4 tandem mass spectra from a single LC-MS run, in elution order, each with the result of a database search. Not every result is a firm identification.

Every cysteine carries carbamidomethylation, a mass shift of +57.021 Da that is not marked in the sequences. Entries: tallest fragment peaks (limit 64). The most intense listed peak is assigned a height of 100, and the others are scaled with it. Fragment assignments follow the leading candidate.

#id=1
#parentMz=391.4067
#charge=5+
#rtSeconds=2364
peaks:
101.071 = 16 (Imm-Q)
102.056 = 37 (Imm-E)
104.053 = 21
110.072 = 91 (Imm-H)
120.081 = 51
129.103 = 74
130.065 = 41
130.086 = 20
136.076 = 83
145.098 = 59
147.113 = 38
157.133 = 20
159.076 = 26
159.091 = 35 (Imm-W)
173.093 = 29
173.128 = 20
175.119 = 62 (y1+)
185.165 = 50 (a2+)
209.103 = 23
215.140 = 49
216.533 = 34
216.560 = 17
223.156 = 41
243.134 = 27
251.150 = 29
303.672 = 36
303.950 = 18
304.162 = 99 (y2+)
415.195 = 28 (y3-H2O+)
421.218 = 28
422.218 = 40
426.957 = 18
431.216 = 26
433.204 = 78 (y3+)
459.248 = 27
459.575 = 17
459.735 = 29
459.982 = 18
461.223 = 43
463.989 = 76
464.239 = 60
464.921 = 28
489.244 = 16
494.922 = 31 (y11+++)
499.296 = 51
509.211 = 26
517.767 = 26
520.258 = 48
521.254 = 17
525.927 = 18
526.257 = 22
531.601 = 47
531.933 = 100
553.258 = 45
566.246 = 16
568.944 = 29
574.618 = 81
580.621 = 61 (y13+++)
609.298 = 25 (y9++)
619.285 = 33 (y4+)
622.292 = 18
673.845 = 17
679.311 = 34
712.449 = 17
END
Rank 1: VLEQHKLNKDQWEER selected as M+1 - probable / VLEQHKLTKEQWEER - unlikely
Another sequence also explains some of the peaks.

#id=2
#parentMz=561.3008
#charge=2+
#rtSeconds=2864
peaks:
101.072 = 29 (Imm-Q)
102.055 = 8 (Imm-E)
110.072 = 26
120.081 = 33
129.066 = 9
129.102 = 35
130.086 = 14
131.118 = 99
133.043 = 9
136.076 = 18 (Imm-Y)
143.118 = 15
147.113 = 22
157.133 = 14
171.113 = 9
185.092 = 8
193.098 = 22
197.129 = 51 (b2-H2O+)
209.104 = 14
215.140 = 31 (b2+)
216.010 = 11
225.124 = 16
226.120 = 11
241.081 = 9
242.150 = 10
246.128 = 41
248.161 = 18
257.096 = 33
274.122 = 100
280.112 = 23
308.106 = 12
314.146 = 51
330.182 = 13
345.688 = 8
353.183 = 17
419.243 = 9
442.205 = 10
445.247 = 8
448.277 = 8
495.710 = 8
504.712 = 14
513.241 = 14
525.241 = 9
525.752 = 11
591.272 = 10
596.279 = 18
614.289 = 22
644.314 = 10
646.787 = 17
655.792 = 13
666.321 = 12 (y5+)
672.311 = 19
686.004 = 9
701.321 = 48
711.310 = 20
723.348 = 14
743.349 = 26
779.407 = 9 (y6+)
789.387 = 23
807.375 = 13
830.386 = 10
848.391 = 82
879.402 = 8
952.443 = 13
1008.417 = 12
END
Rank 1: LTQLYEQAR - possible

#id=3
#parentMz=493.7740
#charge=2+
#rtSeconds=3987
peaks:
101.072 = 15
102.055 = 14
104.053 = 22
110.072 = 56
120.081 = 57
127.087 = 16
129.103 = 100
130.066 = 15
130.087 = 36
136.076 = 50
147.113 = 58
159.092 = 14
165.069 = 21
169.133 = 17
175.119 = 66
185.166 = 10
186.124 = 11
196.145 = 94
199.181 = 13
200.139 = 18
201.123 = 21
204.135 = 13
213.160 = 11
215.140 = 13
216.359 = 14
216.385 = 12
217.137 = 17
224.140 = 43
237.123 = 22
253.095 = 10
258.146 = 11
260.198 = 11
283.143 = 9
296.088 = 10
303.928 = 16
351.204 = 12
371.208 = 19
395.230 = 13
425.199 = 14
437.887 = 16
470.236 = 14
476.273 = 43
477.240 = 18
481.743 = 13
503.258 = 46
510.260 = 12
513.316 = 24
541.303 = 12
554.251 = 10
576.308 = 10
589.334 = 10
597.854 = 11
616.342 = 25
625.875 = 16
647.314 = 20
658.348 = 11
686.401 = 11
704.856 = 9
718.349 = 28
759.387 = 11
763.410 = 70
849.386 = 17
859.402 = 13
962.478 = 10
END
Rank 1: unidentified
A peptide near this m/z would explain some peaks: M[Oxidation]QELLMAHDFTK (3+, m/z 493.90): 147.113 [y1+] | 395.230 [y3+] | 510.260 [y4+] | 647.314 [y5+] | 718.349 [y6+] | 849.386 [y7+] | 962.478 [y8+]

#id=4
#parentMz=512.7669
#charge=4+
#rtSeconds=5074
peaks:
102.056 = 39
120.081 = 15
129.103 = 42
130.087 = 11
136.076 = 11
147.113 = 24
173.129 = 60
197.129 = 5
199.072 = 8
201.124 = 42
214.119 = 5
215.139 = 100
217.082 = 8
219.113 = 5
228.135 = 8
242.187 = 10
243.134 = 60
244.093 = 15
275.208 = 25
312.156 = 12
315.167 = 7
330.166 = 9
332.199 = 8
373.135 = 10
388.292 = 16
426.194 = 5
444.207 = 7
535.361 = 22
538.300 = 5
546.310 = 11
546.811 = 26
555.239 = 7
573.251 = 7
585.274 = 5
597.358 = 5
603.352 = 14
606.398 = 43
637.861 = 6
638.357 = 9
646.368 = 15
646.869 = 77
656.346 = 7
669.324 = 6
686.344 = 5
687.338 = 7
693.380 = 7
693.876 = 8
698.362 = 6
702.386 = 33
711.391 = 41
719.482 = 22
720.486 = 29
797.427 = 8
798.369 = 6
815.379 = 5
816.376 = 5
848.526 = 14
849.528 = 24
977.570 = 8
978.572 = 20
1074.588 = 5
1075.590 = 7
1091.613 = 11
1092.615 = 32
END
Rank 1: no reliable match
A peptide near this m/z would explain some peaks: IESLNEEIAFLKK (3+, m/z 511.96): 147.113 [y1+] | 243.134 [b2+] | 275.208 [y2+] | 330.166 [b3+] | 388.292 [y3+] | 535.361 [y4+] | 606.398 [y5+] | 719.482 [y6+] | 815.379 [b7+] | 848.526 [y7+] | 977.570 [y8+] | 1091.613 [y9+]

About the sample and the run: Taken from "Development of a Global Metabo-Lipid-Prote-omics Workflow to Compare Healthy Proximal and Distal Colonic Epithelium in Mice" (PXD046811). The biological material was derived from Mus musculus. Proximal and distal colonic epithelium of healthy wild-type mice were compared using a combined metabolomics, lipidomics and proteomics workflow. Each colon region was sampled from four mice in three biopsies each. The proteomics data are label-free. Cleaved with trypsin. Spectra were recorded on Q Exactive HF-X using HCD fragmentation.